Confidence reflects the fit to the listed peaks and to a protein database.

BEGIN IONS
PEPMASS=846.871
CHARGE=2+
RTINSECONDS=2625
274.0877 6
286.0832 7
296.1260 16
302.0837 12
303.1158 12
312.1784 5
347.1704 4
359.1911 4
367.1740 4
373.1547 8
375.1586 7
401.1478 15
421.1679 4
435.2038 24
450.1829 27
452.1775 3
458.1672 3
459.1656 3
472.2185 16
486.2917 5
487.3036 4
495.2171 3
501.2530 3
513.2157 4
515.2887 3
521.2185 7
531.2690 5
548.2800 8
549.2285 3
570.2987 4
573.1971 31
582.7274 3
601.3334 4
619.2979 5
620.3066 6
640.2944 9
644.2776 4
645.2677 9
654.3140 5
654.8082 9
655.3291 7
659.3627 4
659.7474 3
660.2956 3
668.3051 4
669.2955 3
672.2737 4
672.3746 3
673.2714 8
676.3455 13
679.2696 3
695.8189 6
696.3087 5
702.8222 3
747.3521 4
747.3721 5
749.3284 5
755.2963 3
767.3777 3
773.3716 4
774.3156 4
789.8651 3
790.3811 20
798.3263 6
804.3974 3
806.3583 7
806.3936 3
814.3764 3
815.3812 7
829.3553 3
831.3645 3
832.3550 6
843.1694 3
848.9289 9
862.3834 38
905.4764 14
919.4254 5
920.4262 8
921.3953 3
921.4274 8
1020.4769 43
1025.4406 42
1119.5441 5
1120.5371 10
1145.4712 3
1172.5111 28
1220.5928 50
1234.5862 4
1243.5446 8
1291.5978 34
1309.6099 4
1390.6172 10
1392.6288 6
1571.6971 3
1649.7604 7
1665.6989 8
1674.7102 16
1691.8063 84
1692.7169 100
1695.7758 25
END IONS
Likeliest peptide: C(pam)QFAFYGGESGYHR
Confidence: 0.99
Next best: -
Mods: propionamide on C1 | Cleavages seen: 7 of 13 | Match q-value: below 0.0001 | Taxon: Homo sapiens | Neutral mass: 1691.727 Da
Marked peaks: 1692.72 = parent | 1025.44 = y(9) | 862.38 = y(8) | 1172.51 = y(10) | 450.18 = b(3) | 303.12 = b(2) | 1390.62 = y(12) | 1243.54 = y(11) | 521.22 = b(4) | 286.08 = b(2)-17 | 695.82 = y(12)^2 | 619.30 = y(5) | 312.18 = y(2) | 513.22 = y(9)^2 | 831.36 = b(6)

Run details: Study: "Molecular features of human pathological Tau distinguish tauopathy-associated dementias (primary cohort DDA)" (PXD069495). The origin of the sample is Homo sapiens. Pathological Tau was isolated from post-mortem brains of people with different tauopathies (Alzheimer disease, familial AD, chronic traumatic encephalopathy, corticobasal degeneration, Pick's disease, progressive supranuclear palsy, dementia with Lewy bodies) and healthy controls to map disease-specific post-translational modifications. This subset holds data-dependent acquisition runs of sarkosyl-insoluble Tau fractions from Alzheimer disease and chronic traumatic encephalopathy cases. Experimental condition: material: cerebral cortex; clinical group: Alzheimer disease; extract: sarkosyl-insoluble fraction. Peptides were generated by digestion with trypsin. Data were collected on timsTOF Pro.